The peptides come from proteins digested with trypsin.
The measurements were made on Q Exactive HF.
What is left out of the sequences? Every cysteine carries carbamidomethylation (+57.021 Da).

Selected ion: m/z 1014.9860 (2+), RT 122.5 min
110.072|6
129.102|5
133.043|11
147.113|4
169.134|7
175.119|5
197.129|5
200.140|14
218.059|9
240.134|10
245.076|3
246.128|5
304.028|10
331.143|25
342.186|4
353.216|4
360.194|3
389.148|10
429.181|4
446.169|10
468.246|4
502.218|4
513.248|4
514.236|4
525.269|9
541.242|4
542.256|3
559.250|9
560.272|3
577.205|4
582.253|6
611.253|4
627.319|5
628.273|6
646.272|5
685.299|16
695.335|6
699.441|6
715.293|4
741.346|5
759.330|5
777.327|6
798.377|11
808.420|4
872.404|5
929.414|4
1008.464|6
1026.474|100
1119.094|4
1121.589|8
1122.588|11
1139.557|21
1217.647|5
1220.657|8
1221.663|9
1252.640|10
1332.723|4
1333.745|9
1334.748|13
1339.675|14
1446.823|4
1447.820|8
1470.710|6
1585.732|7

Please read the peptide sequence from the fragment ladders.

Charge 2+ and m/z 1014.9860 put the neutral mass of the precursor at 2027.957 Da.

The y-ion series, read from the C-terminus, with a start of 19.018 (water plus a proton):
y1 147.113: +128.095 = K
y(n) 468.246: +321.133 = an unassigned stretch
y(n) 525.269: +57.023 = G
y(n) 685.299: +160.030 = C(+57.02)
y(n) 798.377: +113.078 = L/I
y(n) 929.414: +131.037 = M
y(n) 1026.474: +97.060 = P
y(n) 1139.557: +113.083 = L/I
y(n) 1252.640: +113.083 = L/I
y(n) 1339.675: +87.035 = S
y(n) 1470.710: +131.035 = M
y(n) 1585.732: +115.022 = maybe D
The whole peptide (MH+) lies 443.23 above the last y ion, matching an unassigned stretch

b ladder as read from the N-terminus, with a proton (1.007) as the base:
b(n) 331.143: +330.136 = an unassigned stretch
b(n) 559.250: +228.107 = a gap, perhaps D + L/I, or E + V, or M + P
b(n) 777.327: +218.077 = a gap, perhaps A + M(+15.99), or M + S

Across the two ladders, b 331.143 to the complement of y 1585.732: 113.10 = L/I

Sequence with mass gaps: [330.136]L[115.022]MSLLPMLCG[321.133]K. Read L as L or I.

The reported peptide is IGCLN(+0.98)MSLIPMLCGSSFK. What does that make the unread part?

The gap of 330.136 is IGC(+57.02), calculated 330.136.
The gap of 115.022 is N(+0.98), calculated 115.027.
The gap of 321.133 is SSF, calculated 321.132.
Peptide mass: 2027.955 Da (calculated).

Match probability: 99%
Identified fragments:
ion	m/z
y1	147.113
y4	468.246
y5	525.269
y6	685.299
y7	798.377
y8	929.414
y9	1026.474
y10	1139.557
y11	1252.640
y12	1339.675
y13	1470.710
y14	1585.732
b3	331.143
b5	559.250
b7	777.327
y1-H2O	129.102
y9-H2O	1008.464
b5-H2O	541.242
b7-H2O	759.330
b8-H2O	872.404
internal-GC	218.059
internal-IPM	342.186
internal-CLN(+0.98)	389.148
internal-GCLN(+0.98)	446.169
internal-PMLC	502.218
internal-PMLCGS	646.272
imm C(cam)	133.043